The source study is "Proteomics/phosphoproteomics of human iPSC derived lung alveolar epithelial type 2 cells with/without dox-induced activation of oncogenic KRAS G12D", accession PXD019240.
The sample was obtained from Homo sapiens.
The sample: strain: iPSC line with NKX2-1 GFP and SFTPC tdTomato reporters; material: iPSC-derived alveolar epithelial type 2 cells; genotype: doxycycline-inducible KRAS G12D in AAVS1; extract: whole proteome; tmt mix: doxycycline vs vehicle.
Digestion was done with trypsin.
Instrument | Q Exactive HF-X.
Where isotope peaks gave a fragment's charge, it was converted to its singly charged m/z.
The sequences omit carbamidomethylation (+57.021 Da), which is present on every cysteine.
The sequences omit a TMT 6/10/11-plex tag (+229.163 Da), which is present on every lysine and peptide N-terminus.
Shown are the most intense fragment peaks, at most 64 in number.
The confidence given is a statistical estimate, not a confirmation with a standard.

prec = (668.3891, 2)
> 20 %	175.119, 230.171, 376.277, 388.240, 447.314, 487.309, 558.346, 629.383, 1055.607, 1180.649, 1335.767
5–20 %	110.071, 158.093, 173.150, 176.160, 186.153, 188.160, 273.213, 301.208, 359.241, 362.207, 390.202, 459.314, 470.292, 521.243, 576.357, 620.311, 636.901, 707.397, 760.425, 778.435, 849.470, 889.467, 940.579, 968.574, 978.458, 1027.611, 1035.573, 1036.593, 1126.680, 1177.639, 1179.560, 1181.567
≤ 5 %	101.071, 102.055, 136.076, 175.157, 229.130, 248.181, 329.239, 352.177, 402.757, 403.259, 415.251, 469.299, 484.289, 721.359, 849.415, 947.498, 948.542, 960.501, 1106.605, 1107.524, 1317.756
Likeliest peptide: ASVAAMEAK
Confidence: 0.99
Not ruled out: none in contention
Modifications: only the fixed ones
Formula: C52[13C]8H104N12[15N]2O17S
Calculated mass: 1334.7634 Da
Precursor error: +0.2 ppm
Share of listed intensity explained: 58%
Protein match: TP53-binding protein 1 (TP53BP1, Q12888)
Position in protein: 268-276
Observed mass: 1334.764 Da
Order not fixed by the main ion series: none
Peaks accounted for: imm. E 102.055; intact tag 230.171; a1+ 273.213; b1+ 301.208; y1+ 376.277; b2+ 388.240; y2+ 447.314; a3+ 459.314; b3-H2O+ 469.299; b3+ 487.309; b4+ 558.346; y3+ 576.357; b5+ 629.383; y4+ 707.397; b6+ 760.425; y5+ 778.435; y6+ 849.470; b7+ 889.467; y7+ 948.542; b8+ 960.501; y8+ 1035.573; precursor+ 1335.767